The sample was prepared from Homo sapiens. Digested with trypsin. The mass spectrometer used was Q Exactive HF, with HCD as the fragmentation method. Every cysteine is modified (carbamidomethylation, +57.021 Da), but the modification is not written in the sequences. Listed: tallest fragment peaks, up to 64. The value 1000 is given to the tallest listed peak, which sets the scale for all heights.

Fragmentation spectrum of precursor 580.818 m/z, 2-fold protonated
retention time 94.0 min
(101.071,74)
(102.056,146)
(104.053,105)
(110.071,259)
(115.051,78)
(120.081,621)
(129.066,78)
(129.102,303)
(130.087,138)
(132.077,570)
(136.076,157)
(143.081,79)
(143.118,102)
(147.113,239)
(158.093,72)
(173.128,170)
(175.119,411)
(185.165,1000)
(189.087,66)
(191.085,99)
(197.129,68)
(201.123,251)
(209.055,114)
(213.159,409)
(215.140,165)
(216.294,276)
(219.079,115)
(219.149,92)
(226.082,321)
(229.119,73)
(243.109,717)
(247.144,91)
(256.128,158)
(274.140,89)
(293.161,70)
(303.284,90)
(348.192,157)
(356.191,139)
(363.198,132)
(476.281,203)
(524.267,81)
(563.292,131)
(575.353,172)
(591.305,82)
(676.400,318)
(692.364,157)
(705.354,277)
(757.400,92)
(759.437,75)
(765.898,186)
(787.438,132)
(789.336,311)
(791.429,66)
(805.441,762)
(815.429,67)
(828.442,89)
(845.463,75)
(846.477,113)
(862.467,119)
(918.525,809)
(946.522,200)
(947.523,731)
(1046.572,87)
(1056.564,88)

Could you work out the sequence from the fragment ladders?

Neutral precursor mass: 1159.621 Da, from m/z 580.818 at charge 2+.

The y ions, taken from the C-terminus, build up from water plus a proton (19.018):
y1 175.119: +156.101 = R
y3 363.198: +188.079 = a mass that would fit G + M, or S + T
y4 476.281: +113.083 = L/I
y5 575.353: +99.072 = V
y6 676.400: +101.047 = T
y7 805.441: +129.041 = E
y8 918.525: +113.084 = L/I
Gap from the last y ion to MH+: 242.10 = a mass that would fit N + Q

b series read N-terminus first; origin at a proton (1.007):
b2 243.109: +242.102 = a mass that would fit N + Q
b3 356.191: +113.082 = L/I

Putting the steps together: (242.102 Da)LETVL(188.079 Da)R. This is not a full sequence. Each L may be isoleucine.

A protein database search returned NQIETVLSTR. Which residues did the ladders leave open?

242.102 = NQ (calculated 242.102)
188.079 = ST (calculated 188.080)
Peptide mass: 1159.620 Da (calculated).

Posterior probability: 0.99
Marked peaks:
Q immonium	101.071
E immonium	102.056
y1-NH3	158.093
y1	175.119
b2-NH3	226.082
b2	243.109
b3	356.191
y3	363.198
y4	476.281
y5	575.353
y6	676.400
y7-H2O	787.438
y7	805.441
y8	918.525